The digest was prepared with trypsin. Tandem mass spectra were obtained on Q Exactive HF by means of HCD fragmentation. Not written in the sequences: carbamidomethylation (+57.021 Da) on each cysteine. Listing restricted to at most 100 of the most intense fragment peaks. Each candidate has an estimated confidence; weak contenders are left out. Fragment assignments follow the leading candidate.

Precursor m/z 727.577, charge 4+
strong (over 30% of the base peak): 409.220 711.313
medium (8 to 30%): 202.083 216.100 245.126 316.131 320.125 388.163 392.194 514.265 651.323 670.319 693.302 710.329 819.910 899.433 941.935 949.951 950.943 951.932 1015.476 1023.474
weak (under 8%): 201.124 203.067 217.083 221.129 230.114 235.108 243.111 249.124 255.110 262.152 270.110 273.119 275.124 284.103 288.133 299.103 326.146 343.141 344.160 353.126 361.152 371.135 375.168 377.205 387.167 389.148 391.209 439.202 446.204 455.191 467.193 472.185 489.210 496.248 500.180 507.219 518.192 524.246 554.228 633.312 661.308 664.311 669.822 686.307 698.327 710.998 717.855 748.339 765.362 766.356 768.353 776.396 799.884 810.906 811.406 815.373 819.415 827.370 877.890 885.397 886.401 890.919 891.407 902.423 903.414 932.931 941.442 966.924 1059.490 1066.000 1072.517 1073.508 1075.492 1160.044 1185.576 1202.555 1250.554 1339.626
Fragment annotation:
377.21 → y3+
514.27 → y4+
651.32 → y5+
765.36 → y6+
902.42 → y7+
1072.52 → y9+
669.82 → y11++
819.42 → y14++
899.43 → y15++
949.95 → y16++
1023.47 → y17++
203.07 → b2+
389.15 → b3+
518.19 → b4+
496.25 → y4-H2O+
249.12 → y4-NH3++
633.31 → y5-H2O+
748.34 → y6-NH3+
885.40 → y7-NH3+
661.31 → y11-NH3++
717.86 → y12-NH3++
810.91 → y14-NH3++
890.92 → y15-NH3++
941.44 → y16-NH3++
371.14 → b3-H2O+
500.18 → b4-H2O+
361.15 → a3+
243.11 → internal-AGN
255.11 → internal-GNT-H2O
273.12 → internal-GNT
344.16 → internal-AGNT
387.17 → internal-WEA
670.32 → y11++ isotope
811.41 → y14-NH3++ isotope
819.91 → y14++ isotope
886.40 → y7-NH3+ isotope
Peptide: SN[Deamidated]WEAGNTFTCSVLHEGLHNHHTEK selected as M+1 (30%); alternatively SNWEAGN[Deamidated]TFTCSVLHEGLHNHHTEK selected as M+1 (20%); alternatively SN[Deamidated]WEAGN[Deamidated]TFTCSVLHEGLHNHHTEK (20%); alternatively SN[Deamidated]WEAGNTFTCSVLHEGLHN[Deamidated]HHTEK (15%); alternatively another sequence or form (15%)
Observed mass: 2906.279 Da (M+1 peak)